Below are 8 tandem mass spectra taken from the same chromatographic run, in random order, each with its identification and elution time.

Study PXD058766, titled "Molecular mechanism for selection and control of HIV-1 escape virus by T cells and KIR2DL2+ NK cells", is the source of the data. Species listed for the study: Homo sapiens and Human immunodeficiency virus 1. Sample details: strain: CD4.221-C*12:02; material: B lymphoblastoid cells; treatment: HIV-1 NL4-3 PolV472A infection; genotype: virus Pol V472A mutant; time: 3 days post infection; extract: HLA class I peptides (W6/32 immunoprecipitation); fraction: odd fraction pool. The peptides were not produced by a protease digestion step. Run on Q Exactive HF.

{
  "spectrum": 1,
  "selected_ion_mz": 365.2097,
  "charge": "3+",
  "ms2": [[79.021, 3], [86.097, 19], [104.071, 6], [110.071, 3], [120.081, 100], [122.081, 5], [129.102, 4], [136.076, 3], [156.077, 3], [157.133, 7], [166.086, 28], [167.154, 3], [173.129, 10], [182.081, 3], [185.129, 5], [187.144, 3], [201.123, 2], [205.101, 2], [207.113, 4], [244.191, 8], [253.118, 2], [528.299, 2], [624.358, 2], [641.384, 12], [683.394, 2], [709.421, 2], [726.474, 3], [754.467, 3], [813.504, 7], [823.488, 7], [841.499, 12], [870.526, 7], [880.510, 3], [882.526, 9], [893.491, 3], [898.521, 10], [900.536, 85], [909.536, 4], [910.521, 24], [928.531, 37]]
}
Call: SIRQRISSF [0.99]
Explained peaks:
  86.097 imm(L/I)
  120.081 imm(F)
  166.086 y1
  173.129 a2
  201.123 b2
  253.118 y2
  624.358 b5-NH3
  641.384 b5
  726.474 a6
  754.467 b6
  813.504 a7
  823.488 b7-H2O
  841.499 b7
  893.491 y7
  900.536 a8
  910.521 b8-H2O
  928.531 b8
RT: 37.6 min

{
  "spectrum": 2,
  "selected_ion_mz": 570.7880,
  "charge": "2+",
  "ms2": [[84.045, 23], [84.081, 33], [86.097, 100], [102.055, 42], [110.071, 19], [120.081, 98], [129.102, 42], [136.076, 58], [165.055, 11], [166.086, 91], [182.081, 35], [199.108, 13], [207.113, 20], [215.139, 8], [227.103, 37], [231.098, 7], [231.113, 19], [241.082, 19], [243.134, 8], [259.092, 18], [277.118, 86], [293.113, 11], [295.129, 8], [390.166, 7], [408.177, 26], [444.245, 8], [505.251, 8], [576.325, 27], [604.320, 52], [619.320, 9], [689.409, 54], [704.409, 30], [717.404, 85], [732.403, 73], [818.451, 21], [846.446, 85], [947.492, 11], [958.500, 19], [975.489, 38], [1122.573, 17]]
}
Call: YARNVIEEF [0.99]
Explained peaks:
  84.045 imm(E-H2O)
  86.097 imm(L/I)
  102.055 imm(E)
  120.081 imm(F)
  136.076 imm(Y)
  166.086 y1
  207.113 a2
  215.139 internal IE-CO
  231.098 internal EE-CO
  241.082 internal EE-H2O
  243.134 internal IE
  259.092 internal EE
  277.118 y2-H2O
  295.129 y2
  505.251 b4
  576.325 a5
  604.320 b5
  689.409 a6
  717.404 b6
  818.451 a7
  846.446 b7
  947.492 a8
  975.489 b8
Likely also present: YLRDALPEY (2+, m/z 570.29): y1 182.081, y3 408.177, b5 619.320, b6 732.403, b8 958.500
RT: 53.4 min

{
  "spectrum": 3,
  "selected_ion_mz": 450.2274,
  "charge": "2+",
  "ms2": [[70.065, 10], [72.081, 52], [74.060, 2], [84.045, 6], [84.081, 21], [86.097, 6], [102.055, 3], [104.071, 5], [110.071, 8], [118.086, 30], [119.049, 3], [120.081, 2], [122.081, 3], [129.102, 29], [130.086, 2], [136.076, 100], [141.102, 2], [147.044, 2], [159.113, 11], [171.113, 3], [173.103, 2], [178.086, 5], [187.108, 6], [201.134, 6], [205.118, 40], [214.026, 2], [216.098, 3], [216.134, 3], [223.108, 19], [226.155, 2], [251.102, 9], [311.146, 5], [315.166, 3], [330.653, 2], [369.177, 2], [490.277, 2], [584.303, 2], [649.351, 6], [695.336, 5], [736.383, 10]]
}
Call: YSKTSQSV [0.98]
Explained peaks:
  72.081 imm(V)
  74.060 imm(T)
  84.045 imm(Q-NH3)
  84.081 imm(K-NH3)
  118.086 y1
  136.076 imm(Y)
  187.108 y2-H2O
  205.118 y2
  216.098 internal SQ
  216.134 internal SK
  223.108 a2
  251.102 b2
  315.166 y3-H2O
  649.351 y6
  695.336 b6
  736.383 y7
RT: 25.3 min

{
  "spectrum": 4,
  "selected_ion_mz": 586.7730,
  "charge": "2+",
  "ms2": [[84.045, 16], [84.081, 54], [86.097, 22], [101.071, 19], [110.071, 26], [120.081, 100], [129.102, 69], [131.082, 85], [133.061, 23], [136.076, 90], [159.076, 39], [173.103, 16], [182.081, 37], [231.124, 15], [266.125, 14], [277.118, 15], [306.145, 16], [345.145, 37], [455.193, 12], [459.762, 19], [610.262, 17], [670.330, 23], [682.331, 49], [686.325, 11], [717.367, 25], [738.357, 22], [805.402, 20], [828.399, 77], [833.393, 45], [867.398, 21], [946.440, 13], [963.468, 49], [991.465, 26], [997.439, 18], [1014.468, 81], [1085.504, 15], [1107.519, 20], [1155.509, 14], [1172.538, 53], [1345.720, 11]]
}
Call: SAFEKHQYY [0.99]
Explained peaks:
  84.045 imm(E-H2O)
  84.081 imm(K-NH3)
  101.071 imm(Q)
  110.071 imm(H)
  120.081 imm(F)
  131.082 a2
  136.076 imm(Y)
  159.076 b2
  182.081 y1
  266.125 internal HQ
  277.118 internal FE
  306.145 b3
  345.145 y2
  455.193 y3-H2O
  610.262 y4
  682.331 b6-H2O
  738.357 y5
  828.399 b7
  867.398 y6
  963.468 a8
  991.465 b8
  997.439 y7-NH3
  1014.468 y7
  1085.504 y8
  1172.538 precursor
RT: 34.7 min

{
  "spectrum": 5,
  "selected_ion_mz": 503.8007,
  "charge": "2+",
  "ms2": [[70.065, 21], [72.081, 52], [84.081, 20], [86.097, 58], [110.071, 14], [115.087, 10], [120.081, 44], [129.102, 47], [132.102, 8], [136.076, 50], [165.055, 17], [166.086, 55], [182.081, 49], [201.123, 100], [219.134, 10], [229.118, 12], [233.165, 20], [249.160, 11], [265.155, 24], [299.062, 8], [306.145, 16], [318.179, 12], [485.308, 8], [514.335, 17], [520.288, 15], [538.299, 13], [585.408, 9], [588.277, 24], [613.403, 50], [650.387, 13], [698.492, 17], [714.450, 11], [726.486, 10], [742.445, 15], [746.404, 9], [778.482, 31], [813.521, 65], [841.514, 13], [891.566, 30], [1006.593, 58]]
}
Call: DIKKTGVVF [0.99]
Explained peaks:
  72.081 imm(V)
  84.081 imm(K-NH3)
  86.097 imm(L/I)
  120.081 imm(F)
  166.086 y1
  201.123 a2
  229.118 b2
  265.155 y2
  485.308 b4
  650.387 y6
  714.450 a7
  742.445 b7
  778.482 y7
  813.521 a8
  841.514 b8
  891.566 y8
  1006.593 precursor
RT: 42.6 min

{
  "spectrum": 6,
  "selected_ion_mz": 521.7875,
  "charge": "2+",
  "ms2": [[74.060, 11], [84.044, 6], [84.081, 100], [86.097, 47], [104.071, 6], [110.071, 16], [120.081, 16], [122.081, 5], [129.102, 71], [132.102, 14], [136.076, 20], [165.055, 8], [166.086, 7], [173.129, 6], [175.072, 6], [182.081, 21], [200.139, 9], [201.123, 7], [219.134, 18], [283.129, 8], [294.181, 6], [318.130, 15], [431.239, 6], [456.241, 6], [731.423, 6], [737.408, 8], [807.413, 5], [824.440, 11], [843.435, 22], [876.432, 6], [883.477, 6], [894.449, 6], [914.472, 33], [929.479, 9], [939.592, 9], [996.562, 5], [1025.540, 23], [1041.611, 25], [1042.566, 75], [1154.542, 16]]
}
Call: KAFRYASSL [0.95]
Explained peaks:
  84.081 imm(K-NH3)
  86.097 imm(L/I)
  120.081 imm(F)
  132.102 y1
  136.076 imm(Y)
  200.139 b2
  201.123 y2-H2O
  219.134 y2
  456.241 b8++
  737.408 b6
  807.413 b7-NH3
  824.440 b7
  843.435 y7
  894.449 b8-NH3
  914.472 y8
  1042.566 precursor
RT: 37.0 min

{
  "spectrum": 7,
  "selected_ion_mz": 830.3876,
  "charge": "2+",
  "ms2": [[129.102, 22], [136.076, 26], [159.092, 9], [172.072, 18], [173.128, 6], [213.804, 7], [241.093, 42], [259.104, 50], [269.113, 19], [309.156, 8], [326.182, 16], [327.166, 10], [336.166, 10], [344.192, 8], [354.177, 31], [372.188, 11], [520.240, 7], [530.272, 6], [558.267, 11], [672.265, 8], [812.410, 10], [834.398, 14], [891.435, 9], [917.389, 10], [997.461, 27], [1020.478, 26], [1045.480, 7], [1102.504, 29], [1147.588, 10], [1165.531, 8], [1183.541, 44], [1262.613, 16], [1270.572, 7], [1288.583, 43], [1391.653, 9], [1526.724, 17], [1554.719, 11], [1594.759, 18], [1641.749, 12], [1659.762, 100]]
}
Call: GNSIWGKKFEDEYS [0.99]
Explained peaks:
  136.076 imm(Y)
  159.092 imm(W)
  172.072 b2
  241.093 b3-H2O
  259.104 b3
  269.113 y2
  344.192 a4
  354.177 b4-H2O
  372.188 b4
  520.240 internal KFED
  530.272 a5
  558.267 b5
  917.389 y7
  1045.480 y8
  1102.504 y9
  1147.588 b10
  1262.613 b11
  1270.572 y10-H2O
  1288.583 y10
  1391.653 b12
  1526.724 a13
  1554.719 b13
  1659.762 precursor
RT: 49.5 min

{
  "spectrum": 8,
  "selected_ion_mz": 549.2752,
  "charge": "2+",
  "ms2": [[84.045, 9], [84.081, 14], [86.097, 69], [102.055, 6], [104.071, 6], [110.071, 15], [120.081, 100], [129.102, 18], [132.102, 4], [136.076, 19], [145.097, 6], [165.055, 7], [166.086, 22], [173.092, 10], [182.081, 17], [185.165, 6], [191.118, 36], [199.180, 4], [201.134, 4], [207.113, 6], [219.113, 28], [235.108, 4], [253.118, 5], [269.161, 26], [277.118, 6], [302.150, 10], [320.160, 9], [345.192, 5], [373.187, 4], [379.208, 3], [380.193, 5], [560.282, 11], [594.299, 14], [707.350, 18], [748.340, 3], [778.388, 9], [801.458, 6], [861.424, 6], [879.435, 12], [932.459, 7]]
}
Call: FATAFYQHL [0.99]
Explained peaks:
  84.045 imm(Q-NH3)
  86.097 imm(L/I)
  110.071 imm(H)
  120.081 imm(F)
  132.102 y1
  136.076 imm(Y)
  145.097 internal AT-CO
  173.092 internal AT
  191.118 a2
  219.113 b2
  269.161 y2
  302.150 b3-H2O
  320.160 b3
  373.187 b4-H2O
  379.208 y3-H2O
  380.193 y3-NH3
  560.282 y4
  707.350 y5
  778.388 y6
  861.424 y7-H2O
  879.435 y7
  932.459 y8-H2O
RT: 58.1 min